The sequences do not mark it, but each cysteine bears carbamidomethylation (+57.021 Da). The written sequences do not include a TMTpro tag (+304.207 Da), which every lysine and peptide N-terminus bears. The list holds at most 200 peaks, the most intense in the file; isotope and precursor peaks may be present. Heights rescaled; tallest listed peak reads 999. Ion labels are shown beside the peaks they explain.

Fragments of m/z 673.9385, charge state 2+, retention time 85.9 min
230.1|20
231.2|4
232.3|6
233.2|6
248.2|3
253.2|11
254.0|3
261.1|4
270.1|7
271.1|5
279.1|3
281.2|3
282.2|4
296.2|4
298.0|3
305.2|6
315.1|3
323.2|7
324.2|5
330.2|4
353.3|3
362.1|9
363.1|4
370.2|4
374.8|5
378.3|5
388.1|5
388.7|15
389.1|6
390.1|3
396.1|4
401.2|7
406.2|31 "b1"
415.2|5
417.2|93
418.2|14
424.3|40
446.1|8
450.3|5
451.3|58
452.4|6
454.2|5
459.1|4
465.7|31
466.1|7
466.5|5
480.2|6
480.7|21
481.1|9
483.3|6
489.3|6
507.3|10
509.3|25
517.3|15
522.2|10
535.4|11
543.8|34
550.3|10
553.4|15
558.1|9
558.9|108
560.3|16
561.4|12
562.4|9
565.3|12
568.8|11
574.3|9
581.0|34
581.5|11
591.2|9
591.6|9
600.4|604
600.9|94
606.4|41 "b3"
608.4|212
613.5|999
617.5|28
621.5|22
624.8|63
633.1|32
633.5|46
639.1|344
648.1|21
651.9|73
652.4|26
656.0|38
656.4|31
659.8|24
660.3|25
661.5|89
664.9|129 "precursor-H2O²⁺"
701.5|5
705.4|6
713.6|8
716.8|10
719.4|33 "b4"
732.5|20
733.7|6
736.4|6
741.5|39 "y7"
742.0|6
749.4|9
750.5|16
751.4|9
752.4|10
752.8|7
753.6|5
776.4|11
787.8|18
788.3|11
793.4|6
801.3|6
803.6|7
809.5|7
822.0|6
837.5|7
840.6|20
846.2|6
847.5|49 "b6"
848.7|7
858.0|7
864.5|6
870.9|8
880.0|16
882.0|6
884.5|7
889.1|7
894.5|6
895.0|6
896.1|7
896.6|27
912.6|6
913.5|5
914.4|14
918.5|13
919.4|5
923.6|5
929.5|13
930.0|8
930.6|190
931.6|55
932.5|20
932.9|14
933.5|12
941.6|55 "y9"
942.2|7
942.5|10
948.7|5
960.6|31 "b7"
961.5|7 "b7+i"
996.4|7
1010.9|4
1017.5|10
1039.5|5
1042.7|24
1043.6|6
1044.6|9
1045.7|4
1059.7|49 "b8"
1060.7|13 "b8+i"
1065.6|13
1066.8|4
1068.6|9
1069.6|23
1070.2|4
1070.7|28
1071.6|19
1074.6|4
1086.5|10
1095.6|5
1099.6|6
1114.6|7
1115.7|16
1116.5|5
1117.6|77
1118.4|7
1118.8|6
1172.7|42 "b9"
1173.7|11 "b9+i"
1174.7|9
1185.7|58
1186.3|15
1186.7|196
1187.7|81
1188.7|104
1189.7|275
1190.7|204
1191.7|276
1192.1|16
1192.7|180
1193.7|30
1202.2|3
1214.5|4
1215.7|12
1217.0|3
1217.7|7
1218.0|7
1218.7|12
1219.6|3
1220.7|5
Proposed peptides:
#1 TTVIGALVLR (90%)
Calculated monoisotopic mass: 1345.8618 Da | Share of listed intensity explained: 8% | Cleavages seen: 7 of 9 | Organism: Streptomyces formicae | Measured neutral mass: 1345.862 Da | Order not shown by the fragments: T2-V3, G5-A6

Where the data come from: The sample analysed here came from Streptomyces formicae. Sample details: material: whole-cell biomass; medium: SFM agar; time: 5 days growth. The digesting enzyme was trypsin. MS/MS on Orbitrap Eclipse, fragmentation by CID. Fragment m/z values are accurate only to about 0.5.